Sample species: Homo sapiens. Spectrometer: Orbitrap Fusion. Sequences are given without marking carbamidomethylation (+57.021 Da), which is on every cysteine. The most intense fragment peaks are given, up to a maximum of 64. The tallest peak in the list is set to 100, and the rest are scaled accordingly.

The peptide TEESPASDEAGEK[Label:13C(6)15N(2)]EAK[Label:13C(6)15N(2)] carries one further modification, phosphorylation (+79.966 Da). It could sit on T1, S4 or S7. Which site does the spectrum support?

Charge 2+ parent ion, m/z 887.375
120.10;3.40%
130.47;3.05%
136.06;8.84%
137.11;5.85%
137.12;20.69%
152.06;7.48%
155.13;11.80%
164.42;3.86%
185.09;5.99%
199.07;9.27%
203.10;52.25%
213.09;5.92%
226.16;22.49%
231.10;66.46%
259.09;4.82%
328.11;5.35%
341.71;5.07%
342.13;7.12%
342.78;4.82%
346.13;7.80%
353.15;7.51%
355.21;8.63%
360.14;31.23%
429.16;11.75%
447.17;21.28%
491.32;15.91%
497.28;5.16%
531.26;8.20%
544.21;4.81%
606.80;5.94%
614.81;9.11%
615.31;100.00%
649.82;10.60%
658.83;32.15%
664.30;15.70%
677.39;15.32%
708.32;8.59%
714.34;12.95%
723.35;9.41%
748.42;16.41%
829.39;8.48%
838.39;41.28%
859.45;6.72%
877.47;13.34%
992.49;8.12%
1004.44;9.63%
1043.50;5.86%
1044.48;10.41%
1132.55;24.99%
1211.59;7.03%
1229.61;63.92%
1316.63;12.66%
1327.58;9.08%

Site assignment: S7 (TEESPAS[Phospho]DEAGEK[Label:13C(6)15N(2)]EAK[Label:13C(6)15N(2)]). b(4) at 447.17, y(12)++ at 664.30 and y(12) at 1327.58: consistent with S7, not with S4. Modification at S7 explains b(2) at 231.10, b(3) at 360.14 and b(4) at 447.17; modification at T1 does not.

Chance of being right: 99%
Annotated peaks: y(12)-H3PO4++ 615.31, b(2) 231.10, y(12)-H3PO4 1229.61, a(2) 203.10, prec-H3PO4++ 838.39, y(13)-H3PO4++ 658.83, b(3) 360.14, y(11)-H3PO4 1132.55, y(2) 226.16, b(4) 447.17, y(1)-H2O 137.12, y(7) 748.42, y(4) 491.32, y(12)++ 664.30, y(6) 677.39, y(8) 877.47, y(13)-H3PO4 1316.63, y(1) 155.13, b(4)-H2O 429.16, y(14)-H3PO4++ 723.35, y(12) 1327.58, y(3) 355.21, y(10)-H3PO4++ 531.26, y(9) 992.49, int EES 346.13, b(3)-H2O 342.13, y(8)-H2O 859.45, int SP 185.09, b(2)-H2O 213.09, int EES-H2O 328.11, int EE 259.09